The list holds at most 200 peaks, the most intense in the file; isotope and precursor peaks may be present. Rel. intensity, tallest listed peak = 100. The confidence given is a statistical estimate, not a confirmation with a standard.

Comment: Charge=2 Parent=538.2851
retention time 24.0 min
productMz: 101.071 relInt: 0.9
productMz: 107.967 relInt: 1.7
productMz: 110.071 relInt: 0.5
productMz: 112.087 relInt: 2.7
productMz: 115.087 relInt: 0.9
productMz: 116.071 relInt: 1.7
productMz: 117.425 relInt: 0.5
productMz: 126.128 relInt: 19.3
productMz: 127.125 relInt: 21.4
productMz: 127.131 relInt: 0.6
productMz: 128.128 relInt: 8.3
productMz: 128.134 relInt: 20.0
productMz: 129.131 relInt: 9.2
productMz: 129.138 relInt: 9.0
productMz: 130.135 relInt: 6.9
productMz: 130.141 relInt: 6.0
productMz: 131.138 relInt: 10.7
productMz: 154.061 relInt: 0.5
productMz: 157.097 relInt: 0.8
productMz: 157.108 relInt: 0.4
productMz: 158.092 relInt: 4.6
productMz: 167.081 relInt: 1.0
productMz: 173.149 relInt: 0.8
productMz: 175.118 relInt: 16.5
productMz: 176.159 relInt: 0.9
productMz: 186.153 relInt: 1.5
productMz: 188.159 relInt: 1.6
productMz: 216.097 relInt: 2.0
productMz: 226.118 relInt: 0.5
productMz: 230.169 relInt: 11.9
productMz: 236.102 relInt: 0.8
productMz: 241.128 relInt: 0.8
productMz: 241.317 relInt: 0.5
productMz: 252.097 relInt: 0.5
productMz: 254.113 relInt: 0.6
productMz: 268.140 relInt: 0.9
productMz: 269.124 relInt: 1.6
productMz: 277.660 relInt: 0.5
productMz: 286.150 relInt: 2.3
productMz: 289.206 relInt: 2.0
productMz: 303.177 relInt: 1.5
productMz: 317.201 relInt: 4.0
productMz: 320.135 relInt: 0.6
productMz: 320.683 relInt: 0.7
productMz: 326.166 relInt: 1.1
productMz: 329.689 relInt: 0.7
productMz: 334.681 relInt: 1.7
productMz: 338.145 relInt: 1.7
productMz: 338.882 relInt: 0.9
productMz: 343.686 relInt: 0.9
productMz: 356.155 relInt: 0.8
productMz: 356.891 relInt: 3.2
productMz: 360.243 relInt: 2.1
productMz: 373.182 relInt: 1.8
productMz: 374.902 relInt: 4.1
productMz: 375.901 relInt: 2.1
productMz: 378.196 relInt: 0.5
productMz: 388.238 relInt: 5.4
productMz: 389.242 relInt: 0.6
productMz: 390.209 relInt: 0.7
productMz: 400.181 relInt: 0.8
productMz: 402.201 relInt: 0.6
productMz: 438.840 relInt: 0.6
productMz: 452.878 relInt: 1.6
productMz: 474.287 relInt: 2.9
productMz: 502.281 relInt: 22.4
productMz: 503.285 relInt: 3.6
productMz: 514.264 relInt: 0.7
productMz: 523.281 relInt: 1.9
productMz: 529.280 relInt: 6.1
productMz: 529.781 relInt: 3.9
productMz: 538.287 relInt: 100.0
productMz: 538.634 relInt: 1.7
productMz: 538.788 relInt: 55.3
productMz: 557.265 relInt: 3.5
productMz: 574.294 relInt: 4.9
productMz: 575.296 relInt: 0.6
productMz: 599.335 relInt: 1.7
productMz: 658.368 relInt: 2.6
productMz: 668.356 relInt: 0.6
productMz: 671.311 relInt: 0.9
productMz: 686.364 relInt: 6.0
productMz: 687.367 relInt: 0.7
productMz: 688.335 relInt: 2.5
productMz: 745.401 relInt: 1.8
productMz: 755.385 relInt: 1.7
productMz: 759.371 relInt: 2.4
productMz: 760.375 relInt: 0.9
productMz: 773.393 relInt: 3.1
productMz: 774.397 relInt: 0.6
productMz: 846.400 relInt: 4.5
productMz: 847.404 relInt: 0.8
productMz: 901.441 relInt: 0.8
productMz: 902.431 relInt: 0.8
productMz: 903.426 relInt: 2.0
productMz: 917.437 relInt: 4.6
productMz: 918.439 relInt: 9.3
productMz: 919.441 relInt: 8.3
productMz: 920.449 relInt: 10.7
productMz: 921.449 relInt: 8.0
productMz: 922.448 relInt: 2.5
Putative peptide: [+229.1629]-SANPSSQR
Conf.: confident, 99%
Alternatives: none found
PTMs: a TMT 6/10/11-plex tag on the N-terminus | Error: -6.0 ppm | Bond coverage: 7 of 7 | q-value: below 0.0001 | Source protein: Nuclear autoantigen Sp-100 (Sp100, O35892) | Observed mass: 1074.556 Da | Residues the ladder does not order: none
Fragment matches: y1 (175.118) | y2 (303.177) | y3 (390.209) | y5 (574.294) | y6 (688.335) | y7 (759.371) | b1 (317.201) | b2 (388.238) | b3 (502.281) | b4 (599.335) | b5 (686.364) | b6 (773.393) | y1-H2O (157.108) | y1-NH3 (158.092) | y2-NH3 (286.150) | y3-NH3 (373.182) | y5-NH3 (557.265) | y6-NH3 (671.311) | b5-H2O (668.356) | b6-H2O (755.385) | a1 (289.206) | a2 (360.243) | a3 (474.287) | a5 (658.368) | a6 (745.401) | precursor-H2O(2+) (529.280) | precursor(2+) (538.287) | SQ internal (216.097) | PSSQ internal (400.181) | imm Q (101.071) | imm R-NH3 (112.087) | cleaved tag (230.169) | tag reporter (126.128) | tag reporter (127.125) | tag reporter (127.131) | tag reporter (128.128) | tag reporter (128.134) | tag reporter (129.131) | tag reporter (129.138) | tag reporter (130.135) | tag reporter (130.141) | tag reporter (131.138) | b2 isotope (389.242) | b3 isotope (503.285) | precursor-H2O(2+) isotope (529.781) | precursor(2+) isotope (538.788) | y5 isotope (575.296) | b5 isotope (687.367) | y7 isotope (760.375) | b6 isotope (774.397)

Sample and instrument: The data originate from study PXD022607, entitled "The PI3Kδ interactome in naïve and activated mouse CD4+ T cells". Sample species: Mus musculus. The sample: material: CD4+ T cell blasts; extract: streptavidin affinity purification; mixed: p110δ-AviTag vs control pull-down, unstimulated vs TCR-stimulated. Proteins were proteolysed with trypsin. Fragmentation: HCD; instrument: Q Exactive Plus.